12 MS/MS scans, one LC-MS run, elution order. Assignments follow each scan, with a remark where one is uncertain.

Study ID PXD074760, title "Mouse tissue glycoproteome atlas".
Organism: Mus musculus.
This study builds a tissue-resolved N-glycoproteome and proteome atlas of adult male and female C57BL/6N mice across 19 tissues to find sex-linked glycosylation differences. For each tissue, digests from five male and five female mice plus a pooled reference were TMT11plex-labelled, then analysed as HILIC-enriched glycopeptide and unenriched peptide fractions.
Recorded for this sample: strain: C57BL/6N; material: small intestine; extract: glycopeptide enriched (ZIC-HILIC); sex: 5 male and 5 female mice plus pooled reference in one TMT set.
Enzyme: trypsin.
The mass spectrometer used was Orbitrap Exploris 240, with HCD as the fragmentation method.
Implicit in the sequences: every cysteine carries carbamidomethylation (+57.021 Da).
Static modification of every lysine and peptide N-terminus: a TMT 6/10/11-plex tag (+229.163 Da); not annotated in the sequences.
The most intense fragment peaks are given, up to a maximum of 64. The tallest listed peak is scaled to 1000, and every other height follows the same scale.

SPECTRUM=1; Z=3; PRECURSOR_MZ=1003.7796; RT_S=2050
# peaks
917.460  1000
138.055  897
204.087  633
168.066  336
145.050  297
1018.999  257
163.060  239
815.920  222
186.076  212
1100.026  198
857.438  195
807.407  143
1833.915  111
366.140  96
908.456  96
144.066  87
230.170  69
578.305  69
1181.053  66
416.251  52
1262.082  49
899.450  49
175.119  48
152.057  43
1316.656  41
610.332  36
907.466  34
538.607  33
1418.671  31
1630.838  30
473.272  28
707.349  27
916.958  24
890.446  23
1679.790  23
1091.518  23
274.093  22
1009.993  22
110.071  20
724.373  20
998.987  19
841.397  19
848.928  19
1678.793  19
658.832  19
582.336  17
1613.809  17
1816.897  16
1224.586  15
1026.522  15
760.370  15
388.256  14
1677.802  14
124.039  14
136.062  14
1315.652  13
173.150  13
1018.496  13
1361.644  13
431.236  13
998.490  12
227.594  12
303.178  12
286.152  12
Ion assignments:
917.46,Y1(2+)
138.06,HexNAc fragment
204.09,HexNAc
168.07,HexNAc-2H2O
1019.00,Y2(2+)
815.92,Y0(2+)
186.08,HexNAc-H2O
1100.03,Y3(2+)
1833.92,Y1
366.14,HexHexNAc
144.07,HexNAc fragment
230.17,whole tag
578.31,y4
1181.05,Y4(2+)
416.25,b1
1262.08,Y5(2+)
175.12,y1
610.33,b3
907.47,y7
1630.84,Y0
473.27,b2
707.35,y5
890.45,y7-17
110.07,imm H
724.37,b4
582.34,a3
388.26,a1
431.24,y3
303.18,y2
286.15,y2-17
Interpretation: WGHN[Glycan:HexNAc2Hex6]VTEFQQR
Probability: 90%
Matched intensity: 75%
Taxon: Mus musculus
Precursor neutral mass: 3008.317 Da
Residues the ladder does not order: V5-T6

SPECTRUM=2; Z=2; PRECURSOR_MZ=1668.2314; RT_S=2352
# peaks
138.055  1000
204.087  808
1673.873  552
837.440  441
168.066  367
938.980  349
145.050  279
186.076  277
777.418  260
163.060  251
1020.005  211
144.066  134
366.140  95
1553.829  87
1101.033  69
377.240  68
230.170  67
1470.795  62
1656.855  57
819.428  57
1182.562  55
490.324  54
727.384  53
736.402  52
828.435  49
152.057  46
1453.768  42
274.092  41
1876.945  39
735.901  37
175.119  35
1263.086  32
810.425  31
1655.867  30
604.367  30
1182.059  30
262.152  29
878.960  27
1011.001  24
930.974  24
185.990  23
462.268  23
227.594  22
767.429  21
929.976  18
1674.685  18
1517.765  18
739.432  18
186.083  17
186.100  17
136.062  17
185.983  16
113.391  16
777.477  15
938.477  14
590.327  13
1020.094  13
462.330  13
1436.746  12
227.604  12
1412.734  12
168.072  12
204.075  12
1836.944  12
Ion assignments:
138.06,HexNAc fragment
204.09,HexNAc
1673.87,Y1
837.44,Y1(2+)
168.07,HexNAc-2H2O
938.98,Y2(2+)
186.08,HexNAc-H2O
1020.01,Y3(2+)
144.07,HexNAc fragment
366.14,HexHexNAc
1101.03,Y4(2+)
377.24,b1
230.17,whole tag
1470.80,Y0
1182.56,Y5(2+) iso1
490.32,b2
736.40,Y0(2+) iso1
1876.95,Y2
735.90,Y0(2+)
175.12,y1
604.37,b3
1182.06,Y5(2+)
262.15,y2
462.27,y4
767.43,b4
739.43,a4
590.33,y5
462.33,a2
Interpretation: FINYNQTVSR with an N-glycan of about 1865 Da, composition not settled
Probability: 90%
Precursor neutral mass: 3334.448 Da

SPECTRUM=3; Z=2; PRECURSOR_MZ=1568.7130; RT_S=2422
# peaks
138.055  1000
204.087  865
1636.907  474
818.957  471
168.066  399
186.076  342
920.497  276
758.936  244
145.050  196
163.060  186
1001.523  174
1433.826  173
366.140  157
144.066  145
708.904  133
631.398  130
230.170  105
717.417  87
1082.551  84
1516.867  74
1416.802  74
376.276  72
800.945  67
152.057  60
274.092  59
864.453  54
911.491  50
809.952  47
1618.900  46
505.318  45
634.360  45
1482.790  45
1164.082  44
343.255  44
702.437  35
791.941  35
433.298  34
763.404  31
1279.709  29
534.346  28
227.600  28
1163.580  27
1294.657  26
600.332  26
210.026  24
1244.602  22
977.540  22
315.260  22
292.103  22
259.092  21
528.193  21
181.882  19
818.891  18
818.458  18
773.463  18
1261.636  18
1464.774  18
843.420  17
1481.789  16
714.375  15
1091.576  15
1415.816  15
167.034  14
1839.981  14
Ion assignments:
138.06,HexNAc fragment
204.09,HexNAc
1636.91,Y1
818.96,Y1(2+)
168.07,HexNAc-2H2O
186.08,HexNAc-H2O
920.50,Y2(2+)
1001.52,Y3(2+)
1433.83,Y0
366.14,HexHexNAc
144.07,HexNAc fragment
230.17,whole tag
717.42,Y0(2+)
1082.55,Y4(2+)
376.28,y1
864.45,y5
505.32,y2
634.36,y3
1164.08,Y5(2+) iso1
343.26,b1
763.40,y4
1163.58,Y5(2+)
977.54,y6
315.26,a1
259.09,int. EE
528.19,Hex2HexNAc
1091.58,y7
1839.98,Y2
Interpretation: LNLTEEEK carrying about 1703 Da of N-glycan of unsettled composition
Probability: 90%
Precursor neutral mass: 3135.411 Da

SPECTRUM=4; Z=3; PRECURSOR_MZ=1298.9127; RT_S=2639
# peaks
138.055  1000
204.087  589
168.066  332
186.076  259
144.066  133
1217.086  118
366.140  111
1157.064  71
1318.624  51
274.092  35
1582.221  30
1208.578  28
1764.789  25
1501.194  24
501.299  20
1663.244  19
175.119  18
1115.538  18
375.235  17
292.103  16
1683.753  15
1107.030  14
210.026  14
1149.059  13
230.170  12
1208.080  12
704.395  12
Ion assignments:
138.06,HexNAc fragment
204.09,HexNAc
168.07,HexNAc-2H2O
186.08,HexNAc-H2O
144.07,HexNAc fragment
1217.09,Y1(2+)
366.14,HexHexNAc
1318.62,Y2(2+)
501.30,b2
175.12,y1
1115.54,Y0(2+)
375.24,y3
230.17,whole tag
704.40,y6
Interpretation: RDAMVGNYTCEVTELSR carrying about 1664 Da of N-glycan of unsettled composition, taking the precursor as the M+1 isotope peak
Probability: 90%
Precursor neutral mass: 3893.716 Da

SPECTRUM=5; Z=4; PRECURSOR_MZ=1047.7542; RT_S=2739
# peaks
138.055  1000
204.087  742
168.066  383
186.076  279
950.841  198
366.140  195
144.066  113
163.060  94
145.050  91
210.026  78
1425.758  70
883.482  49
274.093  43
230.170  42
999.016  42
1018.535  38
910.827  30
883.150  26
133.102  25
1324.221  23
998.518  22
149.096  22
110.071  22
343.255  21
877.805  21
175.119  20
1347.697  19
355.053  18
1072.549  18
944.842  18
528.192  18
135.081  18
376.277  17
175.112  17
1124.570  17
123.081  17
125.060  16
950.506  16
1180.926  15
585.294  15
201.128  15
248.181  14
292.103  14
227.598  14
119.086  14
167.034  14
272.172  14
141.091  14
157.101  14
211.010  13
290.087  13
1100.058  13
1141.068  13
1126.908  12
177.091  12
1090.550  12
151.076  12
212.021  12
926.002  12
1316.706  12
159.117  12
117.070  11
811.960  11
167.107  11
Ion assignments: -
Interpretation: no confident match
Precursor neutral mass: 4186.988 Da

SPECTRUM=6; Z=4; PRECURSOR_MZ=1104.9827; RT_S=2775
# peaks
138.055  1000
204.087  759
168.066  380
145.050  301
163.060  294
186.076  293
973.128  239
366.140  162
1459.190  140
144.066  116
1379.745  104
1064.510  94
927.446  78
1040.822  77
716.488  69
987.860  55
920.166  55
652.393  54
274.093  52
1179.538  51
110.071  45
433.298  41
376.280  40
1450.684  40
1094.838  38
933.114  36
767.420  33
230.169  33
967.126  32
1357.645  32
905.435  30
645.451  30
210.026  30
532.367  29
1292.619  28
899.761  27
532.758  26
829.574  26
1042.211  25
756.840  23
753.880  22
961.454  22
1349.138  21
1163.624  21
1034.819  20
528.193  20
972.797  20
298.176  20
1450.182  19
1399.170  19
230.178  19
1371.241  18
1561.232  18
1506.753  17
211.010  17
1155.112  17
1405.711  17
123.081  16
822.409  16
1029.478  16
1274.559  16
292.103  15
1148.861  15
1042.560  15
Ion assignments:
138.06,HexNAc fragment
204.09,HexNAc
168.07,HexNAc-2H2O
186.08,HexNAc-H2O
973.13,Y1(3+)
366.14,HexHexNAc
1459.19,Y1(2+)
144.07,HexNAc fragment
1064.51,y6
927.45,y5
1040.82,Y2(3+)
652.39,y3
1179.54,y7
110.07,imm H
376.28,y1
1094.84,Y3(3+)
767.42,y4
1357.65,Y0(2+)
905.44,Y0(3+)
1292.62,y8
532.76,y6(2+)
753.88,y10(2+)
528.19,Hex2HexNAc
1506.75,y10
1405.71,y9
822.41,y11(2+)
1148.86,Y4(3+)
Interpretation: MYNCTATHTLLDHCDFEK, glycosylated (about 1703 Da of glycan, composition uncertain)
Probability: 90%
Precursor neutral mass: 4415.902 Da

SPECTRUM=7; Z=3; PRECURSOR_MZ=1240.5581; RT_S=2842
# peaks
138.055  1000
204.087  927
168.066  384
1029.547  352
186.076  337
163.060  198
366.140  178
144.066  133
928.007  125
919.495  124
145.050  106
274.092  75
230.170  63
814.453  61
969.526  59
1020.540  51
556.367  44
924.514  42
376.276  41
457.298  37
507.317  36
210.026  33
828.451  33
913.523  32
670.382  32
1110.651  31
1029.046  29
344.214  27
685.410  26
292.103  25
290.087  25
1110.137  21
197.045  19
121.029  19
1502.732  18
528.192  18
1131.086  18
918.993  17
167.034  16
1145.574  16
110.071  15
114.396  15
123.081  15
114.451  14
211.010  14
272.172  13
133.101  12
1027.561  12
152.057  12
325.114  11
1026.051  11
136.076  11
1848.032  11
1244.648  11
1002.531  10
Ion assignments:
138.06,HexNAc fragment
204.09,HexNAc
168.07,HexNAc-2H2O
1029.55,Y1(2+)
186.08,HexNAc-H2O
366.14,HexHexNAc
144.07,HexNAc fragment
928.01,Y0(2+)
230.17,whole tag
814.45,b5
556.37,b3
376.28,y1
457.30,b2
507.32,y2
828.45,y5
913.52,b6
670.38,y3
344.21,b1
685.41,b4
528.19,Hex2HexNAc
1131.09,Y2(2+)
1027.56,b7
136.08,imm Y
Interpretation: NLVEEVNGTYMK, glycosylated (about 1865 Da of glycan, composition uncertain)
Probability: 90%
Precursor neutral mass: 3718.652 Da

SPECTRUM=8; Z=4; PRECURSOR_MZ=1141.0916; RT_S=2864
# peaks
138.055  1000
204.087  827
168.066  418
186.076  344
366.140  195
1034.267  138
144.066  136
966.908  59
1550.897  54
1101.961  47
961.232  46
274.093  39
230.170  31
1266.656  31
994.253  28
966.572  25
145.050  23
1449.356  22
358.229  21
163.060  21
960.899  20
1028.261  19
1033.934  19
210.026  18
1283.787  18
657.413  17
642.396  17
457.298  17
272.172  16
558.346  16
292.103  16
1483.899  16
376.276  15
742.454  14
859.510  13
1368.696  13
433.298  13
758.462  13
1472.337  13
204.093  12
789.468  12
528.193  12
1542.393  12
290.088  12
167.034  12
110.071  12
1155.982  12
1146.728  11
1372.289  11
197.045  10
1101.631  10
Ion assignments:
138.06,HexNAc fragment
204.09,HexNAc
168.07,HexNAc-2H2O
186.08,HexNAc-H2O
366.14,HexHexNAc
1034.27,Y1(3+)
144.07,HexNAc fragment
966.91,Y0(3+) iso1
1550.90,Y1(2+)
1101.96,Y2(3+)
230.17,whole tag
966.57,Y0(3+)
1449.36,Y0(2+)
358.23,b1
1283.79,y7
657.41,b4
642.40,y7(2+)
457.30,b2
558.35,b3
1483.90,y9
376.28,y1
742.45,y9(2+)
859.51,b6
433.30,y2
758.46,b5
789.47,y5
528.19,Hex2HexNAc
110.07,imm H
1155.98,Y3(3+)
1146.73,y6
Interpretation: QVTVTTLNTNISIHKNEIGK carrying about 1664 Da of N-glycan of unsettled composition
Probability: 90%
Precursor neutral mass: 4560.337 Da

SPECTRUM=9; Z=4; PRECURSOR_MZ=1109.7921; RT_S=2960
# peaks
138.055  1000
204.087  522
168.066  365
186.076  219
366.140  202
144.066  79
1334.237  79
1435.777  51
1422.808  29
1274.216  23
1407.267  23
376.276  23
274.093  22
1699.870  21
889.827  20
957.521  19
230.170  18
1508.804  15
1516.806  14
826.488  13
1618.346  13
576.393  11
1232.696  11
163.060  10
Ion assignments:
138.06,HexNAc fragment
204.09,HexNAc
168.07,HexNAc-2H2O
186.08,HexNAc-H2O
366.14,HexHexNAc
144.07,HexNAc fragment
1334.24,Y1(2+)
1435.78,Y2(2+)
1422.81,y11
1407.27,Y1+Fuc(2+)
376.28,y1
889.83,Y1(3+)
957.52,Y2(3+)
230.17,whole tag
1508.80,Y2+Fuc(2+)
1516.81,Y3(2+)
826.49,y5
576.39,y3
1232.70,Y0(2+)
Interpretation: VGNVTARDPEGLTVSYSLK carrying about 1972 Da of N-glycan of unsettled composition
Probability: 90%
Precursor neutral mass: 4435.139 Da

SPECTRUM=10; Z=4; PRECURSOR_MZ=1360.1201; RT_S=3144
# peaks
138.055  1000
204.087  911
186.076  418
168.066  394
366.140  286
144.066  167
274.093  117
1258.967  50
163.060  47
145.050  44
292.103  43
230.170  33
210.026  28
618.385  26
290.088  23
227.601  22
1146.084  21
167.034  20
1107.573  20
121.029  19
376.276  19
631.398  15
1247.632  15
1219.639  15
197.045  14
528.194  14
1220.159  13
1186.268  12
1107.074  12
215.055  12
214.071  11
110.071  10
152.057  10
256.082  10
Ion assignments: -
Interpretation: unassigned
Precursor neutral mass: 5436.451 Da

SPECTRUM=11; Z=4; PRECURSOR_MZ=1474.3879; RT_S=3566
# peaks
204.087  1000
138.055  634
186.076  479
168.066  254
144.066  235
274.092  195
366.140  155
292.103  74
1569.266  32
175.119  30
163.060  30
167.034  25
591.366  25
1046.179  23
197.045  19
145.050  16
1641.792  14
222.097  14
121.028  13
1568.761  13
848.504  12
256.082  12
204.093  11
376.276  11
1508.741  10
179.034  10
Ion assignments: -
Interpretation: unidentified
Precursor neutral mass: 5893.522 Da

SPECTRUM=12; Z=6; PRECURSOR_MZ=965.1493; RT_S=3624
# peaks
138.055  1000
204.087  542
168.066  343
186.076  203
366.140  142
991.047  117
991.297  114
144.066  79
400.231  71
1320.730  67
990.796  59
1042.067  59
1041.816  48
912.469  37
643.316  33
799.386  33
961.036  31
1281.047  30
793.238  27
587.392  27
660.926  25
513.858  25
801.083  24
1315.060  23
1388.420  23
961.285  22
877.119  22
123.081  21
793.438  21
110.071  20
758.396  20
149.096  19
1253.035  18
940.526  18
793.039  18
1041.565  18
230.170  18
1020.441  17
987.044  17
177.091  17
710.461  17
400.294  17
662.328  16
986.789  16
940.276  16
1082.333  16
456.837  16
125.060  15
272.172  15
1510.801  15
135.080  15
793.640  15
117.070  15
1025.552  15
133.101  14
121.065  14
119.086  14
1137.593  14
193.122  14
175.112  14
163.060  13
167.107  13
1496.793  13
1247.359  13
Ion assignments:
138.06,HexNAc fragment
204.09,HexNAc
168.07,HexNAc-2H2O
186.08,HexNAc-H2O
366.14,HexHexNAc
991.05,Y1(4+) iso1
991.30,Y1(4+) iso2
144.07,HexNAc fragment
400.23,y3
1320.73,Y1(3+)
990.80,Y1(4+)
1042.07,Y2(4+) iso2
1041.82,Y2(4+) iso1
912.47,y7
799.39,y6
587.39,b6(2+)
660.93,b7(2+)
513.86,b5(2+)
1388.42,Y2(3+)
110.07,imm H
1253.04,Y0(3+)
1041.57,Y2(4+)
230.17,whole tag
710.46,b8(2+)
400.29,b3(2+)
662.33,y5
456.84,b4(2+)
272.17,y2
1025.55,y8
Interpretation: KVLINFFVGTDDKN[Glycan:HexNAc6Hex5]STQHIIHFDQPR
Probability: 90%
Matched intensity: 83%
Taxon: Mus musculus
Precursor neutral mass: 5784.852 Da
Residues the ladder does not order: K1-L3, G9-H18, F22-D23, P25-R26